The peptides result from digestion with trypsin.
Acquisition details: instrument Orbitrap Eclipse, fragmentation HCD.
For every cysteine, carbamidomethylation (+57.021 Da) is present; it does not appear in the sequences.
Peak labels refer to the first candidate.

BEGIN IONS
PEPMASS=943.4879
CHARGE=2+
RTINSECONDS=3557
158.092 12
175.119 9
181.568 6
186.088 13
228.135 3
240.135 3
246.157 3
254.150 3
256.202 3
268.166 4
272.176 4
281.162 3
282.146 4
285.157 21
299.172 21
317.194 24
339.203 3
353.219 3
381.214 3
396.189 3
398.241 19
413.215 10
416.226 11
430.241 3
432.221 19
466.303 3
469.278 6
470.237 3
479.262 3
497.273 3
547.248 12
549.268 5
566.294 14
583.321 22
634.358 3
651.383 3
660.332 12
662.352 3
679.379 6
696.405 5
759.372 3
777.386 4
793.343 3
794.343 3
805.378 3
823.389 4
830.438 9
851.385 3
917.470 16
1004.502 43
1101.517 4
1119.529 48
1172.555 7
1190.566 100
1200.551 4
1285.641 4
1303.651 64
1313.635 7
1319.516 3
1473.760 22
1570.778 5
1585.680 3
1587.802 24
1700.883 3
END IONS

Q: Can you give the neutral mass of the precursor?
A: The neutral mass is 1884.961 Da, from (m/z − 1.00728) × 2.

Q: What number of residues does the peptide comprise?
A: The peptide has 17 residues.

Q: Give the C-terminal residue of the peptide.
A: Arginine (R).

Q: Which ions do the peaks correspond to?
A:
1190.57  y11
1303.65  y12
1119.53  y10
1004.50  y9
317.19  y3
1587.80  y14
1473.76  y13
583.32  b5
299.17  b3
285.16  int NK(ac)
432.22  y4
398.24  int LNK(ac)
917.47  y8
566.29  b5-NH3
186.09  b2
158.09  a2
660.33  y6
547.25  y5
413.22  b4
175.12  y1
830.44  y7
1172.56  y11-H2O
469.28  int ALNK(ac)
679.38  b6-NH3
1570.78  y14-NH3
696.41  b6
1285.64  y12-H2O
1101.52  y10-H2O
282.15  b3-NH3
396.19  b4-NH3
246.16  y2
281.16  b3-H2O
1700.88  y15
228.14  int LN

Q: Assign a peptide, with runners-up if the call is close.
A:
1) NALNK(ac)LADSSK(ac)LDDAAR | fairly high, 90%

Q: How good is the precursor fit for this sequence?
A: Theoretical m/z = 943.4843, thus error = +3.8 ppm.